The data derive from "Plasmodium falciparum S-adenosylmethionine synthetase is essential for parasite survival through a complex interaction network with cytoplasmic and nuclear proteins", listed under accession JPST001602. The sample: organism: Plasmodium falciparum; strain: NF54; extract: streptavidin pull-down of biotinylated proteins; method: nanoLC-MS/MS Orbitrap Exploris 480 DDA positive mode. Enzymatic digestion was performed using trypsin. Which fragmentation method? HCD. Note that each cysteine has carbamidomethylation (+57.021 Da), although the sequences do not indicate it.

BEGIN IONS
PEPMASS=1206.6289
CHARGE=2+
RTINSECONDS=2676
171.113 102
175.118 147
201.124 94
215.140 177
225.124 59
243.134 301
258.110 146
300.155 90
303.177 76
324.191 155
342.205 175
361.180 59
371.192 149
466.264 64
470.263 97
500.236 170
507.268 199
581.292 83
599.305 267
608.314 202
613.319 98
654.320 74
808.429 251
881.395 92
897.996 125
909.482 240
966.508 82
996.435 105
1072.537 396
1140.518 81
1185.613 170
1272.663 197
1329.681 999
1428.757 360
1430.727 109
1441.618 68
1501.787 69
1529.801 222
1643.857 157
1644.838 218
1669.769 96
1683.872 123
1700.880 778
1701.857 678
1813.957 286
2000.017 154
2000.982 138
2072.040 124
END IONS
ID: ELVAGEIGNTVGSIYTSLTGFQR, 99%
Mods: none; Formula: C106H170N28O36; Matched intensity: 73%; Bonds covered: 19 of 22; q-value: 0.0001; Measured neutral mass: 2411.243 Da
What each peak is:
mz,ion
1329.681,y12
1700.880,y16
1072.537,y9
1428.757,y13
243.134,b2
1813.957,y17
599.305,b6
808.429,y7
909.482,y8
1529.801,y14
608.314,y5
507.268,y4
1272.663,y11
215.140,a2
342.205,b3
1185.613,y10
1643.857,y15
324.191,b3-H2O
2000.017,y19
371.192,internal AGEI
175.118,y1
258.110,internal AGE
171.113,internal VA
470.263,b5
201.124,internal TV
300.155,internal GEI
581.292,b6-H2O
966.508,b10-H2O
303.177,y2
225.124,b2-H2O